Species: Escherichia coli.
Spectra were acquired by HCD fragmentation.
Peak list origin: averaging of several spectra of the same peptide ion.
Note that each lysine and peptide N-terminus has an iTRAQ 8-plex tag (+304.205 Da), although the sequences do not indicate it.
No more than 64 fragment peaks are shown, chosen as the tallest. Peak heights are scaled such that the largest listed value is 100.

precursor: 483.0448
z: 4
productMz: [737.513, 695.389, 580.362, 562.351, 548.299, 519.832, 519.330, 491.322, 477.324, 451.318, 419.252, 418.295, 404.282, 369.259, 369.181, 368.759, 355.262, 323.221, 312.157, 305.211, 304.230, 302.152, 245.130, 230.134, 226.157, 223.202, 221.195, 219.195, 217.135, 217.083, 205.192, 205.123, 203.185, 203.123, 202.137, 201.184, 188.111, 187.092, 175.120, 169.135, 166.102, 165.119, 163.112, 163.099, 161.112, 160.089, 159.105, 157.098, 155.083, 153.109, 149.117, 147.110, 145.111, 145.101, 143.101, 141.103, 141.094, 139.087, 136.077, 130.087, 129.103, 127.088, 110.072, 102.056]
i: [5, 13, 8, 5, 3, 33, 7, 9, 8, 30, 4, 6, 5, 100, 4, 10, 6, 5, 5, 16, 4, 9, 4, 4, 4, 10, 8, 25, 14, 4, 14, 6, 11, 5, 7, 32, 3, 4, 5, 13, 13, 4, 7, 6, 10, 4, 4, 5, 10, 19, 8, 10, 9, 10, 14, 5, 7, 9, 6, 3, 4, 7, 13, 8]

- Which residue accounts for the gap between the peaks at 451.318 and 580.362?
  Peak-to-peak difference 129.044; matches glutamate (E), residue mass 129.043.

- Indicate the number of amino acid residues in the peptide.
  Length: 9 residues.

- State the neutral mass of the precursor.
  1928.150 Da, i.e. (m/z − 1.00728) × 4.

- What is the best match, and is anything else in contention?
  KPFGPVDEK
Match confidence: firm

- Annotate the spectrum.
  b1++ = 369.259 | b4++ = 519.832 | y1 = 451.318 | whole tag = 305.211 | y3 = 695.389 | b3++ = 491.322 | internal PFG = 302.152 | y2 = 580.362 | imm E = 102.056 | y2-H2O = 562.351 | internal PVD = 312.157 | b1 = 737.513 | internal GPVD = 369.181 | y7++ = 548.299

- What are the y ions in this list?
  y1, y2, y3 and y7.

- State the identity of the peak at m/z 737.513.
  The peak at m/z 737.513 is assigned to b1, which represents the first residue (K), charge 1+.